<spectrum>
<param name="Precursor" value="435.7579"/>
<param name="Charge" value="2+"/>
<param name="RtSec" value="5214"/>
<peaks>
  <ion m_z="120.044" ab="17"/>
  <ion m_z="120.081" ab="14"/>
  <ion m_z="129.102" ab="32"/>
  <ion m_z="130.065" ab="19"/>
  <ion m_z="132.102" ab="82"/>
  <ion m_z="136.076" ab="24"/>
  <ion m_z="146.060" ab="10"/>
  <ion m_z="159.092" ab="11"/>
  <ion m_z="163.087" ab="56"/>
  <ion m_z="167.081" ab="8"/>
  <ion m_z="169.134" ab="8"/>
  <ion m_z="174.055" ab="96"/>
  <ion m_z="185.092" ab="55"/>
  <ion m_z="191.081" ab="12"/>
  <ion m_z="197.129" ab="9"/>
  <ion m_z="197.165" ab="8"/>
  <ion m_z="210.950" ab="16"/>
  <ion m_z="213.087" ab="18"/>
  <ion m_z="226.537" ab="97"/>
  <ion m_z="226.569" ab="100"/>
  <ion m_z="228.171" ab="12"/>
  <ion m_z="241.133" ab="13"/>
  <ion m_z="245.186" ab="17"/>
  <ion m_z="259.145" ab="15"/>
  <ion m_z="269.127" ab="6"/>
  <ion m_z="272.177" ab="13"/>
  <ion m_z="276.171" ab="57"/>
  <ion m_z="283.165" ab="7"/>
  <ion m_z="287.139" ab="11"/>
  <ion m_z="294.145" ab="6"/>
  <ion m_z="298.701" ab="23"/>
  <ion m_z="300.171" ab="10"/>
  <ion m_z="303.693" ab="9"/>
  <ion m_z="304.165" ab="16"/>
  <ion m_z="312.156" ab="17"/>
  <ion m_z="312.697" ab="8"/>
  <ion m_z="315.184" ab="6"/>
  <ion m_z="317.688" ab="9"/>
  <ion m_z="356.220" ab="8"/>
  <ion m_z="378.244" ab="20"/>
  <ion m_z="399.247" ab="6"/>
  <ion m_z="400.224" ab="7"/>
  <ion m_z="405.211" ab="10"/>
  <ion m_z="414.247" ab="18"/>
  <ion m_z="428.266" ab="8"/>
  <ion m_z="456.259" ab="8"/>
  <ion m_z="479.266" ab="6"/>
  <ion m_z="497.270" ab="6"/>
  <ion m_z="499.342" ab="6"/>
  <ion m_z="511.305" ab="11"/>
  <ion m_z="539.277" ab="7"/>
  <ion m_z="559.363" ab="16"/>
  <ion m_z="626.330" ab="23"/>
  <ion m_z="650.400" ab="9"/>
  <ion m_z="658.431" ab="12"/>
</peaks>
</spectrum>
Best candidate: DPVKWLL, 0.95
Elemental formula: C43H67N9O10
Mass error: +0.2 ppm
Cleavages seen: 5 of 6
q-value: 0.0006
Protein's organism: Fervidobacterium pennivorans
Order taken from the database: K4-W5
Ions assigned: 132.102 = y1 | 159.092 = imm. W | 185.092 = a2 | 213.087 = b2 | 245.186 = y2 | 294.145 = b3-H2O | 312.156 = b3 | 378.244 = y6++ | 414.247 = internal VKW | 428.266 = internal KWL | 511.305 = internal PVKW | 559.363 = y4 | 626.330 = b5 | 658.431 = y5

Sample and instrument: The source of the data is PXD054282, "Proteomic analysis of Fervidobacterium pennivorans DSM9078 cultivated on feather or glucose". Origin (species): Fervidobacterium pennivorans DSM 9078. The sample: strain: DSM 9078; genome: CP003260. Proteolysis: trypsin. Instrument of acquisition: Orbitrap Exploris 480.